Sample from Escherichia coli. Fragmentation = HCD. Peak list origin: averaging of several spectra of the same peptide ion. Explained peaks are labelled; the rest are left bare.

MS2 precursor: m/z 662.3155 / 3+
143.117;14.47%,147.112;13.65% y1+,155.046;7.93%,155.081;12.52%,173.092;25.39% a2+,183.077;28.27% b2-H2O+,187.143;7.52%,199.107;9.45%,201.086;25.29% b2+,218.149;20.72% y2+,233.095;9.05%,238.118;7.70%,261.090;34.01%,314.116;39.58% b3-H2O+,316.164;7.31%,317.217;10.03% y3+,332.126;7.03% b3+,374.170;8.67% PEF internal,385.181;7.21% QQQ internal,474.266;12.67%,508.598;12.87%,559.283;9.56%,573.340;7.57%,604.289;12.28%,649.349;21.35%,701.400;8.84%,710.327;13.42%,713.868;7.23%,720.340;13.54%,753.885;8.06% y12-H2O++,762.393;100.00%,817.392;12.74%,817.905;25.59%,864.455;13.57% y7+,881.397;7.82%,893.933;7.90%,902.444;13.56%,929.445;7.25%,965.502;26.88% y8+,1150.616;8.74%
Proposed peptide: EAMEPEFK[+58.0055]TYQQQVAK [very strong]
Molecular formula: C87H133N21O30S; Theoretical neutral mass: 1983.9248 Da; Intensity explained: 36%; From protein: Serine hydroxymethyltransferase (glyA, P0A825); Taxon: Escherichia coli